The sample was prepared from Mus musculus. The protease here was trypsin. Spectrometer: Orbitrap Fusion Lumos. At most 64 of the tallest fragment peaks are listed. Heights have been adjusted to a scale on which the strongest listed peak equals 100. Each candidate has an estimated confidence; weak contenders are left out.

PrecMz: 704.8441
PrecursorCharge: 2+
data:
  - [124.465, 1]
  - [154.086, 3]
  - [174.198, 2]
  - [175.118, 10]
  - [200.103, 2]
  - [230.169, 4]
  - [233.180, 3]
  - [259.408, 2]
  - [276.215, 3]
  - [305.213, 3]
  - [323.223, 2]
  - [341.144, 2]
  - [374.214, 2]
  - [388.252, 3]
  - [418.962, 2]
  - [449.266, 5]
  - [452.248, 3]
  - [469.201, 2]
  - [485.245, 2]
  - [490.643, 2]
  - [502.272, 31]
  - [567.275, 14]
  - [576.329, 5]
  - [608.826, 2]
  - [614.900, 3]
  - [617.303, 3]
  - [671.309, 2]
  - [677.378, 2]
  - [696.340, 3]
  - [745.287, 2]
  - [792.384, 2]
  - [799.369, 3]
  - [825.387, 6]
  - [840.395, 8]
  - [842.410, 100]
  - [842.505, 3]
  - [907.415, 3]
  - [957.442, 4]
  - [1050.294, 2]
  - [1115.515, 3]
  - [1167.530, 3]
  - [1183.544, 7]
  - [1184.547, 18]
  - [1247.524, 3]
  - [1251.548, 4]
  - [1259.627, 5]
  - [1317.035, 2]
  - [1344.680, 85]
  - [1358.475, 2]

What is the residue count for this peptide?
9 residues long.

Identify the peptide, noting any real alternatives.
(tmtpro)-M(ox)DPQDQAQR [0.99]

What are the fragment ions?
842.410 [y7], 502.272 [y4], 567.275 [b2], 175.118 [y1], 825.387 [y7-NH3], 957.442 [y8], 907.415 [b5], 305.213 [tag ion], 696.340 [prec-NH3++], 617.303 [y5], 452.248 [b1], 374.214 [y3], 341.144 [internal DPQ], 469.201 [internal PQDQ], 485.245 [y4-NH3], 792.384 [b4], 200.103 [internal QA]

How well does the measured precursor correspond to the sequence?
Calc. m/z 704.8441, error -0.1 ppm.

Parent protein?
Engulfment and cell motility protein 1 (Elmo1, Q8BPU7), residues 313 to 321.

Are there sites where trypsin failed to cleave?
No missed sites.